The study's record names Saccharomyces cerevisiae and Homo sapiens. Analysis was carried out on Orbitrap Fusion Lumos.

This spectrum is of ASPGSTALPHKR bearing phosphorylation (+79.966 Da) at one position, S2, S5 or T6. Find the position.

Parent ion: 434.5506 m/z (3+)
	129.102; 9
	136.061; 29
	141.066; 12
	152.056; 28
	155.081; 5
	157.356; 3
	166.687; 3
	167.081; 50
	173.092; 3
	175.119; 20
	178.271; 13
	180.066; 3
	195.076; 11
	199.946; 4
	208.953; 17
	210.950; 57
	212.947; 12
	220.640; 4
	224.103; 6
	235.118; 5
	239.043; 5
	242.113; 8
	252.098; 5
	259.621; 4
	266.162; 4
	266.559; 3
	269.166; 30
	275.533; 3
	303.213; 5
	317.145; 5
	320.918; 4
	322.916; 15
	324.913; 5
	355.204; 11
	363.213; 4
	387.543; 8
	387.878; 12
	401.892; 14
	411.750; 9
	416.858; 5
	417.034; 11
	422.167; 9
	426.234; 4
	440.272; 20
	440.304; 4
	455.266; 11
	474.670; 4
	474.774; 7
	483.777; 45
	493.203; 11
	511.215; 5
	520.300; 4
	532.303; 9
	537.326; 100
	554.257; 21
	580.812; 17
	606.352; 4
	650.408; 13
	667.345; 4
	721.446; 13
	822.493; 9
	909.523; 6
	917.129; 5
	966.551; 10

The peptide is AS[Phospho]PGSTALPHKR; the site is S2. It is S2, and not S5, that fits y8^2 at 455.266, y9^2 at 483.777 and y9 at 966.551. ion(s): y8^2 at 455.266, y9^2 at 483.777 and y9 at 966.551 | fits: S2 | does not fit: T6.

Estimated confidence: secure, 99%
Peak annotations:
ion	m/z
y1	175.119
y2	303.213
y3	440.272
y3^2	220.640
y4	537.326
y4^2	269.166
y5	650.408
y6	721.446
y7	822.493
y7^2	411.750
y8	909.523
y8^2	455.266
y9	966.551
y9^2	483.777
y10^2	532.303
y10^3	355.204
b2	239.043
y4-17	520.300
y9-18^2	474.774
b2-98	141.066
b7-98	554.257
b8-98	667.345
p-98^3	401.892
internal PG	155.081
internal TA	173.092
internal PGS-18	224.103
internal PH	235.118
internal PGS	242.113
internal HK	266.162
internal GSTA	317.145
internal PHK	363.213